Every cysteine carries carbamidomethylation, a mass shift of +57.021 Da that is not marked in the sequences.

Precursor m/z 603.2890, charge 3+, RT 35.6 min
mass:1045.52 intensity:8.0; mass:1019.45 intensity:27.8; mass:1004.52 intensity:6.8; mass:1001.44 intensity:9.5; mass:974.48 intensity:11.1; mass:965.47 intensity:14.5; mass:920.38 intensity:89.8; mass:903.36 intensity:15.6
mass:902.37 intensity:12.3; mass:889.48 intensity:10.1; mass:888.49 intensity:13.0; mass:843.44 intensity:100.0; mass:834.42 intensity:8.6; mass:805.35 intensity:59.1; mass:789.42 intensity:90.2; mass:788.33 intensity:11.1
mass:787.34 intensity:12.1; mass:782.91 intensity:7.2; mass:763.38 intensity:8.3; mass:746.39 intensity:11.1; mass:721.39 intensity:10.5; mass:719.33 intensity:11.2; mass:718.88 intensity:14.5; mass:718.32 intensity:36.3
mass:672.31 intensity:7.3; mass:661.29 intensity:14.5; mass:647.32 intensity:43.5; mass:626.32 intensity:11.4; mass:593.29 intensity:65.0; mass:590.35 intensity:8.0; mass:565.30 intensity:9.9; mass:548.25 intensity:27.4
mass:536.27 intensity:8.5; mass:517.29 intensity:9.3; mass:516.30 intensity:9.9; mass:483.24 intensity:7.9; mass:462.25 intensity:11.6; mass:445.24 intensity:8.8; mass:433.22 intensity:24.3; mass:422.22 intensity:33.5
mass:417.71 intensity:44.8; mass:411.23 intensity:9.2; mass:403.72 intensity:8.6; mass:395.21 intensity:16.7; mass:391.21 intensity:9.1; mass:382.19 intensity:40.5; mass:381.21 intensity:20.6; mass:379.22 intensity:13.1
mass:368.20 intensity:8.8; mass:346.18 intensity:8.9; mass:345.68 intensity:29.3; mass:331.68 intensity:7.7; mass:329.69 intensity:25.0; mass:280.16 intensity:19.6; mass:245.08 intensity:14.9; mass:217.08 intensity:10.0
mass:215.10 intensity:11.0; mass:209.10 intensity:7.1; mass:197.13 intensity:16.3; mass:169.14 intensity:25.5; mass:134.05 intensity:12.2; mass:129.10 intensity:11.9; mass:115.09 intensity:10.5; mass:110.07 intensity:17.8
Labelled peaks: {"y1": 134.05, "y5": 661.29, "y6": 718.32, "y7": 805.35, "y8": 920.38, "y9": 1019.45, "b4": 391.21, "b5": 462.25, "b6": 593.29, "b7++": 345.68, "b8": 789.42, "b8++": 395.21, "b9": 888.49, "y2-H2O": 245.08, "y7-H2O": 787.34, "y7-NH3": 788.33, "y8-H2O": 902.37, "y8-NH3": 903.36, "y9-H2O": 1001.44, "a6": 565.30, "internal PV-CO": 169.14, "internal PV": 197.13, "internal HA": 209.10, "internal VD": 215.10, "internal PVVD": 411.23, "internal PVHAM": 536.27, "H immonium": 110.07}
Match: GPVHAMPVVDSGNRQED
Conf.: almost certain
Modifications: none
Bond coverage: 10 of 16
Protein match: PDCD10 and GCKIII kinases-associated protein 1 (PGCKA1, Q8IY42)
Position in protein: 259-275
Observed mass: 1806.845 Da

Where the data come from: The sample was obtained from Homo sapiens. The spectra were recorded with HCD fragmentation.